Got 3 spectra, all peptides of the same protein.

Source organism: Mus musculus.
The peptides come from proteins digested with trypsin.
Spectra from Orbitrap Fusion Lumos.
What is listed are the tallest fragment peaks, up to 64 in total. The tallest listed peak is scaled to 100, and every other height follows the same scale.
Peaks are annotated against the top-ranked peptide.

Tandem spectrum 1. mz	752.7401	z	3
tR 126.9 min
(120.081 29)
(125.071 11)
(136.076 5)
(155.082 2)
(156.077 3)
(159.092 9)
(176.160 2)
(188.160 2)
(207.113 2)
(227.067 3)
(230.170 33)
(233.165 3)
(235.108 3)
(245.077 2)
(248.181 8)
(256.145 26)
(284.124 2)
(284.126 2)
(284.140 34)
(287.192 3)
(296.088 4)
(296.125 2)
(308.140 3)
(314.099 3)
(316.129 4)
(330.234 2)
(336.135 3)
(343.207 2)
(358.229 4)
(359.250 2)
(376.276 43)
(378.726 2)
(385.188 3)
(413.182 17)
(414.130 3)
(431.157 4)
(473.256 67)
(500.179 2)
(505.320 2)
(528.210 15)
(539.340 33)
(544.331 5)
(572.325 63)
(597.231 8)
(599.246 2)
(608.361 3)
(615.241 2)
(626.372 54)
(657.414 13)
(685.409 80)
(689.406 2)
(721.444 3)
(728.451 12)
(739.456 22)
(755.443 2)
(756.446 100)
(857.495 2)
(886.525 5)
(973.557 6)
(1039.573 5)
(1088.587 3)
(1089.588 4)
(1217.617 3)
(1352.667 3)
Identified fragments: [(376.276, "y1"), (539.340, "y2"), (626.372, "y3"), (739.456, "y4"), (886.525, "y5"), (973.557, "y6"), (1088.587, "y7"), (1217.617, "y8"), (287.192, "b1"), (358.229, "b2"), (473.256, "b3"), (572.325, "b4"), (685.409, "b5"), (756.446, "b6"), (1039.573, "b8"), (359.250, "y1-NH3"), (608.361, "y3-H2O"), (721.444, "y4-H2O"), (1352.667, "b11-H2O"), (330.234, "a2"), (544.331, "a4"), (657.414, "a5"), (728.451, "a6"), (207.113, "int SF-CO"), (227.067, "int ED-H2O"), (235.108, "int SF"), (245.077, "int ED"), (256.145, "int PW-CO"), (284.140, "int PW"), (316.129, "int WE"), (413.182, "int PWE"), (431.157, "int WED"), (528.210, "int PWED"), (615.241, "int PWEDS"), (120.081, "Imm-F"), (136.076, "Imm-Y"), (159.092, "Imm-W"), (230.170, "whole tag"), (1089.588, "y7 isotope")]
Potential peptides:
  [TMT6plex]-GADVLAPWEDSFLSYK[TMT6plex]: very strong

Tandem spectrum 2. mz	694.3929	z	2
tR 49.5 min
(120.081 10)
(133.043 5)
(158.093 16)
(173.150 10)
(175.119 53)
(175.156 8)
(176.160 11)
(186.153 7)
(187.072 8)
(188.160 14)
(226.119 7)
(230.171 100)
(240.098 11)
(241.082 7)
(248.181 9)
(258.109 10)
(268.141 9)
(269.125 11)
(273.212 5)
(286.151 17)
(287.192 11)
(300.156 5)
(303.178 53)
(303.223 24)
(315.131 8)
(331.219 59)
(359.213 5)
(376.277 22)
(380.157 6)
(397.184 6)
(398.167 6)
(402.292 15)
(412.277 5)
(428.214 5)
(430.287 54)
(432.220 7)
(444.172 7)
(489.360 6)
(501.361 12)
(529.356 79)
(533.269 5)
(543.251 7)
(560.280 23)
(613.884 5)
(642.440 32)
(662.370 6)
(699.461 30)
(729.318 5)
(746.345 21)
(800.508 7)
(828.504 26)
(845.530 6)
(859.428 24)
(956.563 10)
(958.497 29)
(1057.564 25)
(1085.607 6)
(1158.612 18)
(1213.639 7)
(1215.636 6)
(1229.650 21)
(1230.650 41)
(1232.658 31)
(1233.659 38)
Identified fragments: [(175.119, "y1"), (303.178, "y2"), (432.220, "y3"), (560.280, "y4"), (746.345, "y6"), (859.428, "y7"), (958.497, "y8"), (1057.564, "y9"), (331.219, "b1"), (430.287, "b2"), (529.356, "b3"), (642.440, "b4"), (699.461, "b5"), (828.504, "b6"), (956.563, "b7"), (1085.607, "b8"), (158.093, "y1-NH3"), (286.151, "y2-NH3"), (543.251, "y4-NH3"), (729.318, "y6-NH3"), (412.277, "b2-H2O"), (303.223, "a1"), (402.292, "a2"), (501.361, "a3"), (800.508, "a6"), (187.072, "int GE"), (240.098, "int EQ-H2O"), (258.109, "int EQ"), (300.156, "int IGE"), (315.131, "int GEQ"), (428.214, "int IGEQ"), (444.172, "int GEQE"), (230.171, "whole tag")]
Potential peptides:
  [TMT6plex]-TVVIGEQEQR: very strong

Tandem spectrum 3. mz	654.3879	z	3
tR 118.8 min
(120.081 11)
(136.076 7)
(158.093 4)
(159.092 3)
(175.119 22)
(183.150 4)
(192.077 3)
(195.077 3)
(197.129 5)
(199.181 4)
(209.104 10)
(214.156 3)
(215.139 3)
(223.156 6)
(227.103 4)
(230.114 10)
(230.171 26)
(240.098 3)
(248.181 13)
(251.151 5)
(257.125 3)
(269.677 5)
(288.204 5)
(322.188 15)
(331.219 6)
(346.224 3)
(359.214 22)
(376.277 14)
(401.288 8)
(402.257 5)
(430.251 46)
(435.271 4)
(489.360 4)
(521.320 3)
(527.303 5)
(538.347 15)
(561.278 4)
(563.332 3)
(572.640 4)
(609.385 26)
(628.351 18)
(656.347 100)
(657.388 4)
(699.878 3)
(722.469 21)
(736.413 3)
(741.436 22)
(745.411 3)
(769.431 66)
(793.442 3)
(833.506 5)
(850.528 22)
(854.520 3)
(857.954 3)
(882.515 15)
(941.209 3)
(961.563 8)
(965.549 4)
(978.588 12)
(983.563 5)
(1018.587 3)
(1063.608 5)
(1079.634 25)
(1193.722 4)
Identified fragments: [(175.119, "y1"), (288.204, "y2"), (401.288, "y3"), (538.347, "y4"), (269.677, "y4++"), (609.385, "y5"), (722.469, "y6"), (850.528, "y7"), (978.588, "y8"), (1079.634, "y9"), (359.214, "b1"), (430.251, "b2"), (527.303, "b3"), (656.347, "b4"), (769.431, "b5"), (882.515, "b6"), (983.563, "b7"), (158.093, "y1-NH3"), (521.320, "y4-NH3"), (833.506, "y7-NH3"), (961.563, "y8-NH3"), (965.549, "b7-H2O"), (331.219, "a1"), (402.257, "a2"), (628.351, "a4"), (741.436, "a5"), (854.520, "a6"), (197.129, "int IT-H2O"), (209.104, "int AH"), (215.139, "int IT"), (223.156, "int HL-CO"), (227.103, "int PE"), (230.114, "int TQ"), (251.151, "int HL"), (257.125, "int QQ"), (322.188, "int LAH"), (435.271, "int LAHL"), (230.171, "whole tag")]
Potential peptides:
  [TMT6plex]-EAPELITQQLAHLLR: very strong

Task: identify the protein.
Protein prune homolog 2 (Prune2, Q52KR3).